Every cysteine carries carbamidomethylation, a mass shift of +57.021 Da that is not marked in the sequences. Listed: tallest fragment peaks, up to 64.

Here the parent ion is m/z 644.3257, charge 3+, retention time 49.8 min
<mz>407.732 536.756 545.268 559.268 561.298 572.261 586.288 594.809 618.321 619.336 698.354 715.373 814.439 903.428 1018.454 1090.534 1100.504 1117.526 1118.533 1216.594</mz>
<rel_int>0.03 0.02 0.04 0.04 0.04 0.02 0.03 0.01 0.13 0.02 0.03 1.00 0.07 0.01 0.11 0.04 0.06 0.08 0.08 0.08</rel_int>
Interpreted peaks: 561.298 is y5, 618.321 is y6, 715.373 is y7, 814.439 is y8, 903.428 is b8, 1018.454 is b9, 1117.526 is b10, 559.268 is b10^2, 1216.594 is b11, 698.354 is y7-NH3, 1100.504 is b10-NH3, 1118.533 is b10 M+1
What it could be: {"GFNNLKNDDVVPGSGLER": 0.90}
PTMs: none | Molecular formula: C82H131N25O29 | Calculated monoisotopic mass: 1929.9545 Da | Explained intensity: 89% | Cleavages seen: 6 of 17 | Taxon: Flavobacterium johnsoniae | Measured neutral mass: 1929.955 Da | Peptide ends: one end was not made by the enzyme | Residues the ladder does not order: G1-D8, S14-R18

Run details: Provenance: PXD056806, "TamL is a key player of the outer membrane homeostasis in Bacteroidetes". The sample derives from Flavobacterium johnsoniae. Conditions of this sample: medium: CYE medium. The protein sample was treated with trypsin for digestion. The instrument used was timsTOF Pro.